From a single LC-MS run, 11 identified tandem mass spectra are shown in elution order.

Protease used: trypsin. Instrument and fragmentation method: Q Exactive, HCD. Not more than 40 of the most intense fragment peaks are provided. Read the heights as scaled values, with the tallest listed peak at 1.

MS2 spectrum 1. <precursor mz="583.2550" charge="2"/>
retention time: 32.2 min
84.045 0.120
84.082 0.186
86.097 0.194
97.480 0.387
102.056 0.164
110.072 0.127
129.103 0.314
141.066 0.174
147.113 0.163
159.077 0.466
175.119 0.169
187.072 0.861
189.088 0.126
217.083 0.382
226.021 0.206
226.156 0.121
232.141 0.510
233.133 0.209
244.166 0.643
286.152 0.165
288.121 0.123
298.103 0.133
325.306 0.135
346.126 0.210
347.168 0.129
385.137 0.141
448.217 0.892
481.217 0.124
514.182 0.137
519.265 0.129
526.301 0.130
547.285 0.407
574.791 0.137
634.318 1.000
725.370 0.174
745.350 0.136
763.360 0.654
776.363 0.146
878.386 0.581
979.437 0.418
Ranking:
* GETDESVTDGR (99%)
Peak identities: 84.045 [Imm-E-H2O]; 102.056 [Imm-E]; 159.077 [a2]; 175.119 [y1]; 187.072 [b2]; 189.088 [int. TD-CO]; 217.083 [int. TD]; 232.141 [y2]; 288.121 [b3]; 346.126 [int. ETD]; 347.168 [y3]; 385.137 [b4-H2O]; 448.217 [y4]; 481.217 [y9-H2O^2]; 514.182 [b5-H2O]; 547.285 [y5]; 634.318 [y6]; 745.350 [y7-H2O]; 763.360 [y7]; 878.386 [y8]; 979.437 [y9]

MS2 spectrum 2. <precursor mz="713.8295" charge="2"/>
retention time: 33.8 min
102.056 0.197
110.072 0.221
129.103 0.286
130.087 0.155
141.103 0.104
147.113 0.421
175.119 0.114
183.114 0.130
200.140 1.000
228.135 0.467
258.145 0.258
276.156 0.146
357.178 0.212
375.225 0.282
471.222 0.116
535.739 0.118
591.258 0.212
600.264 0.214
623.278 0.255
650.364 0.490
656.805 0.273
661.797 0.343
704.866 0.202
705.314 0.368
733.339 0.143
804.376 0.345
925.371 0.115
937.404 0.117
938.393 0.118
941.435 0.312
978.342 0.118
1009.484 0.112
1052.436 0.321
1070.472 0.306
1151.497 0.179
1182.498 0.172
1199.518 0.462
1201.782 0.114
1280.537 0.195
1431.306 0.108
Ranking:
* NIEEHANEDVEK (99%)
Peak identities: 102.056 [Imm-E]; 110.072 [Imm-H]; 129.103 [y1-H2O]; 130.087 [y1-NH3]; 147.113 [y1]; 200.140 [a2]; 228.135 [b2]; 258.145 [y2-H2O]; 276.156 [y2]; 357.178 [b3]; 375.225 [y3]; 471.222 [y8^2]; 535.739 [y9^2]; 591.258 [y10-H2O^2]; 600.264 [y10^2]; 623.278 [b5]; 656.805 [y11^2]; 705.314 [parent-NH3^2]; 733.339 [y6]; 804.376 [y7]; 937.404 [b8]; 941.435 [y8]; 1052.436 [b9]; 1070.472 [y9]; 1151.497 [b10]; 1182.498 [y10-NH3]; 1199.518 [y10]; 1280.537 [b11]

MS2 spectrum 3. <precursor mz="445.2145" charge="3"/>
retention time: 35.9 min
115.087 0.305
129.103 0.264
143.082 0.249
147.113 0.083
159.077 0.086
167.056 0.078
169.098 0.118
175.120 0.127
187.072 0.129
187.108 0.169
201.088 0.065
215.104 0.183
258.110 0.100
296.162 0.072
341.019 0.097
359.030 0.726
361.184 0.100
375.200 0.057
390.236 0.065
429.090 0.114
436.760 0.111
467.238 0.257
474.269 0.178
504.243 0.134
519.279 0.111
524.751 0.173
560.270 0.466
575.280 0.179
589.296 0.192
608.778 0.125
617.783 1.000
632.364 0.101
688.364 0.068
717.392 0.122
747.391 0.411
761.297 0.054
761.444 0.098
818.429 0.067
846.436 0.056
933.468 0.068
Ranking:
* VDADSEKDLGER (99%)
Peak identities: 159.077 [int. DA-CO]; 175.120 [y1]; 187.072 [int. DA]; 187.108 [a2]; 215.104 [b2]; 361.184 [y3]; 467.238 [y8^2]; 474.269 [y4]; 524.751 [y9^2]; 560.270 [y10^2]; 589.296 [y5]; 608.778 [y11-H2O^2]; 617.783 [y11^2]; 717.392 [y6]; 846.436 [y7]; 933.468 [y8]

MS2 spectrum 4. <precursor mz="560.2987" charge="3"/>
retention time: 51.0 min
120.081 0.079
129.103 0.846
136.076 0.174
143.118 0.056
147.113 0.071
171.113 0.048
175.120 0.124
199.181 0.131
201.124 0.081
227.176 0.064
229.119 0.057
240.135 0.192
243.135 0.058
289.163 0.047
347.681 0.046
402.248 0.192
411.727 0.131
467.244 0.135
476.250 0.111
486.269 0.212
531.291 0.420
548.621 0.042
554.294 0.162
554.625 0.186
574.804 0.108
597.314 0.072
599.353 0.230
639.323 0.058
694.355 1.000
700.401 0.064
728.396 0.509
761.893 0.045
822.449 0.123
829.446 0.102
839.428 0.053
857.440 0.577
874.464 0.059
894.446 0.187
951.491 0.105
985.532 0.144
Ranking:
* RLSELEEKYEINR (99%)
Peak identities: 136.076 [Imm-Y]; 175.120 [y1]; 201.124 [int. LS]; 243.135 [int. EL]; 289.163 [y2]; 347.681 [y5^2]; 402.248 [y3]; 411.727 [y6^2]; 467.244 [y7-H2O^2]; 476.250 [y7^2]; 486.269 [b4]; 531.291 [y4]; 554.294 [parent-H2O^3]; 554.625 [parent-NH3^3]; 574.804 [b9^2]; 597.314 [y9^2]; 599.353 [b5]; 639.323 [b10^2]; 694.355 [y5]; 700.401 [a6]; 728.396 [b6]; 761.893 [y12^2]; 822.449 [y6]; 829.446 [a7]; 839.428 [b7-H2O]; 857.440 [b7]; 951.491 [y7]; 985.532 [b8]

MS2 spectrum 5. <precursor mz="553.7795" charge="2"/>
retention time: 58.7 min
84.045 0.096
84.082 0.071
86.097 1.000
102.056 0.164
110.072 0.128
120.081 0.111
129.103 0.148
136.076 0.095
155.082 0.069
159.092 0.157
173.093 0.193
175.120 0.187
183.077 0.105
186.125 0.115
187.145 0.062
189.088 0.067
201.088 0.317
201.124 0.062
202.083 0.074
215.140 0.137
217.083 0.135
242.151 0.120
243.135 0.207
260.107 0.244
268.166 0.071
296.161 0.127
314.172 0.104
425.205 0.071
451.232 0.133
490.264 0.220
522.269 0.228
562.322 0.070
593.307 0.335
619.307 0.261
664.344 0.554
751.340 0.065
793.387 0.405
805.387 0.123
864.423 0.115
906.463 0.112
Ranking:
* EALEAAAFER (99%)
Peak identities: 84.045 [Imm-E-H2O]; 86.097 [Imm-L/I]; 102.056 [a1]; 120.081 [Imm-F]; 173.093 [a2]; 175.120 [y1]; 183.077 [b2-H2O]; 201.088 [b2]; 215.140 [int. LE-CO]; 243.135 [int. LE]; 296.161 [b3-H2O]; 314.172 [b3]; 425.205 [b4-H2O]; 451.232 [y3]; 522.269 [y4]; 593.307 [y5]; 664.344 [y6]; 793.387 [y7]

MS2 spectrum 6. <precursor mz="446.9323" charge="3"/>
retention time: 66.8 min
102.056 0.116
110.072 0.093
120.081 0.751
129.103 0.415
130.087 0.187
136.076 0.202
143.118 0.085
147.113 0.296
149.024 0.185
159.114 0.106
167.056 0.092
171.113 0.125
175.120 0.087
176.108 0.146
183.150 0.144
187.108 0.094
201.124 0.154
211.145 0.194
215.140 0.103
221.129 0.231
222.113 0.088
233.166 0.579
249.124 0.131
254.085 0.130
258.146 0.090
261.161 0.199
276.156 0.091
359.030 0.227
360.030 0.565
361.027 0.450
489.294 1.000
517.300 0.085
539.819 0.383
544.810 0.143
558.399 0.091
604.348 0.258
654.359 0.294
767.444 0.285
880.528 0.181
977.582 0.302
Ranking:
* IFTPLLHQIEK (98%)
Peak identities: 102.056 [Imm-E]; 110.072 [Imm-H]; 120.081 [Imm-F]; 129.103 [y1-H2O]; 130.087 [y1-NH3]; 147.113 [y1]; 183.150 [int. PL-CO]; 211.145 [int. PL]; 221.129 [int. FT-CO]; 233.166 [a2]; 249.124 [int. FT]; 258.146 [y2-H2O]; 261.161 [b2]; 276.156 [y2]; 489.294 [y8^2]; 517.300 [y4]; 539.819 [y9^2]; 604.348 [y10-H2O^2]; 654.359 [y5]; 767.444 [y6]; 880.528 [y7]; 977.582 [y8]

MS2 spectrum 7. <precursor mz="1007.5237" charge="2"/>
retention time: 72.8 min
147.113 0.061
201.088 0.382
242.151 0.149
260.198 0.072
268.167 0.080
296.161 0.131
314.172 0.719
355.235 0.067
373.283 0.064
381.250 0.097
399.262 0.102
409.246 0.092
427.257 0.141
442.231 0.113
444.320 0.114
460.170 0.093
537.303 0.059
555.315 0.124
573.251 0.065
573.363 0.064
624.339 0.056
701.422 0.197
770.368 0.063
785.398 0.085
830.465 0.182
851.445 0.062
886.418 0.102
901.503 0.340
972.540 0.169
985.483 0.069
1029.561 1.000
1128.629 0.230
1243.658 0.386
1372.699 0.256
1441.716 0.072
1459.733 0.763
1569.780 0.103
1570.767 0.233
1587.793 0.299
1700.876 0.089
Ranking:
* EAIIQSEDVGAAEGAEALIK (99%)
Peak identities: 147.113 [y1]; 201.088 [b2]; 242.151 [int. IQ]; 260.198 [y2]; 296.161 [b3-H2O]; 314.172 [b3]; 355.235 [int. IIQ]; 373.283 [y3]; 399.262 [a4]; 409.246 [b4-H2O]; 427.257 [b4]; 444.320 [y4]; 460.170 [int. QSED]; 537.303 [b5-H2O]; 555.315 [b5]; 573.363 [y5]; 624.339 [b6-H2O]; 701.422 [y7]; 785.398 [y16-H2O^2]; 830.465 [y8]; 886.418 [b8]; 901.503 [y9]; 972.540 [y10]; 985.483 [b9]; 1029.561 [y11]; 1128.629 [y12]; 1243.658 [y13]; 1372.699 [y14]; 1441.716 [y15-H2O]; 1459.733 [y15]; 1569.780 [y16-H2O]; 1570.767 [y16-NH3]; 1587.793 [y16]; 1700.876 [y17]

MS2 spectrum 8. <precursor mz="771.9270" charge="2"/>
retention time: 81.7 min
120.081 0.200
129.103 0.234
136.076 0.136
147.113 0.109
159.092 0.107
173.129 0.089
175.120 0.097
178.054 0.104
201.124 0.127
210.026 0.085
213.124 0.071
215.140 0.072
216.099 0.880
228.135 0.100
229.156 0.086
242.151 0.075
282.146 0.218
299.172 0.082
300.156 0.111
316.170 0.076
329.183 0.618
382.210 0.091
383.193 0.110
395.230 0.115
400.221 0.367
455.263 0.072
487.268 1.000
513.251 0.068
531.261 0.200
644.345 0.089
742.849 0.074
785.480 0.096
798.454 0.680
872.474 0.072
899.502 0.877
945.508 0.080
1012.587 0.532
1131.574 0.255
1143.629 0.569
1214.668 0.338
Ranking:
* TNLAMITPTLPGWK (99%)
Peak identities: 129.103 [y1-H2O]; 147.113 [y1]; 159.092 [Imm-W]; 215.140 [int. IT]; 216.099 [b2]; 228.135 [int. NL]; 282.146 [int. TPT-H2O]; 299.172 [int. NLA]; 300.156 [int. TPT]; 316.170 [y2-NH3]; 329.183 [b3]; 382.210 [b4-H2O]; 383.193 [b4-NH3]; 400.221 [b4]; 487.268 [y4]; 513.251 [b5-H2O]; 531.261 [b5]; 644.345 [b6]; 798.454 [y7]; 899.502 [y8]; 1012.587 [y9]; 1143.629 [y10]; 1214.668 [y11]

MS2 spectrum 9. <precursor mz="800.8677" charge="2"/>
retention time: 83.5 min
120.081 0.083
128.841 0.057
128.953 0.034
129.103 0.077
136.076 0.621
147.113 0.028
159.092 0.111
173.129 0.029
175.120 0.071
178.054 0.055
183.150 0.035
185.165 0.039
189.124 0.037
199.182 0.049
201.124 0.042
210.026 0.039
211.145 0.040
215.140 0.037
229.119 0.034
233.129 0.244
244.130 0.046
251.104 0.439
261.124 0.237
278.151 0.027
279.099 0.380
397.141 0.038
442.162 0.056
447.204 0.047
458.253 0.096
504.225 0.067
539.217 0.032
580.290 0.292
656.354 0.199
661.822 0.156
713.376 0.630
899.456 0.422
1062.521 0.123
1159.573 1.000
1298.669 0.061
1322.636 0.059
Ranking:
* DYYPYWGPTPWR (99%)
Peak identities: 136.076 [Imm-Y]; 159.092 [Imm-W]; 175.120 [y1]; 233.129 [int. YP-CO]; 251.104 [a2]; 261.124 [int. YP]; 279.099 [b2]; 442.162 [b3]; 447.204 [int. PYW]; 458.253 [y3]; 504.225 [int. PYWG]; 539.217 [b4]; 580.290 [y9^2]; 656.354 [y5]; 661.822 [y10^2]; 713.376 [y6]; 899.456 [y7]; 1062.521 [y8]; 1159.573 [y9]; 1322.636 [y10]

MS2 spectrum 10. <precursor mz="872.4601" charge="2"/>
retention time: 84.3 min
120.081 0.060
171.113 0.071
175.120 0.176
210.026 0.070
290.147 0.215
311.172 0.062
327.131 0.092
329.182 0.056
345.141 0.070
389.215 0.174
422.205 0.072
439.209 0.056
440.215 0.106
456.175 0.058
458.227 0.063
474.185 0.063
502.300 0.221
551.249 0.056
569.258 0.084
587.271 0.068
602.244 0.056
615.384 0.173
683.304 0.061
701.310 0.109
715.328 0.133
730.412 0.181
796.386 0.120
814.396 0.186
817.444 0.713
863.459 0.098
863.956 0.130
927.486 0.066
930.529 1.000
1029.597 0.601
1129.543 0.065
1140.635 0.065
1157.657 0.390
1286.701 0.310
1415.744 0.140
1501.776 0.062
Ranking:
* IGGTEEQVLSDILVDR (99%)
Peak identities: 171.113 [b2]; 175.120 [y1]; 290.147 [y2]; 311.172 [b4-H2O]; 329.182 [b4]; 345.141 [int. GGTE]; 389.215 [y3]; 440.215 [b5-H2O]; 458.227 [b5]; 502.300 [y4]; 569.258 [b6-H2O]; 587.271 [b6]; 615.384 [y5]; 715.328 [b7]; 730.412 [y6]; 796.386 [b8-H2O]; 814.396 [b8]; 817.444 [y7]; 863.459 [parent-H2O^2]; 863.956 [parent-NH3^2]; 927.486 [b9]; 930.529 [y8]; 1029.597 [y9]; 1129.543 [b11]; 1140.635 [y10-NH3]; 1157.657 [y10]; 1286.701 [y11]; 1415.744 [y12]

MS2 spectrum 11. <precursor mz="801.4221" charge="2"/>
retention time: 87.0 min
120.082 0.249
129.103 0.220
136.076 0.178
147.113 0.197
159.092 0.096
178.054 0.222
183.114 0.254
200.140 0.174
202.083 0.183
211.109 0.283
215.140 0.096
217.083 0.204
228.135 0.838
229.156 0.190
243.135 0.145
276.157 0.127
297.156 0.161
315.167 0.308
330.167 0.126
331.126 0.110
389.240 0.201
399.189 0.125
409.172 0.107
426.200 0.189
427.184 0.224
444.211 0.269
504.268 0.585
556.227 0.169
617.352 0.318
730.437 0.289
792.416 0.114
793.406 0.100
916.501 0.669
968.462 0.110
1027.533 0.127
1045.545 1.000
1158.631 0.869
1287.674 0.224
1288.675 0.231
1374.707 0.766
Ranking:
* LNSELEDALIDLEK (99%)
Peak identities: 129.103 [y1-H2O]; 147.113 [y1]; 200.140 [a2]; 202.083 [int. NS]; 211.109 [b2-NH3]; 215.140 [int. EL-CO]; 217.083 [int. SE]; 228.135 [b2]; 243.135 [int. EL]; 276.157 [y2]; 297.156 [b3-H2O]; 315.167 [b3]; 330.167 [int. SEL]; 331.126 [int. NSE]; 389.240 [y3]; 426.200 [b4-H2O]; 427.184 [b4-NH3]; 444.211 [b4]; 504.268 [y4]; 617.352 [y5]; 730.437 [y6]; 792.416 [parent-H2O^2]; 916.501 [y8]; 968.462 [b9-NH3]; 1027.533 [y9-H2O]; 1045.545 [y9]; 1158.631 [y10]; 1287.674 [y11]; 1288.675 [y11+i]; 1374.707 [y12]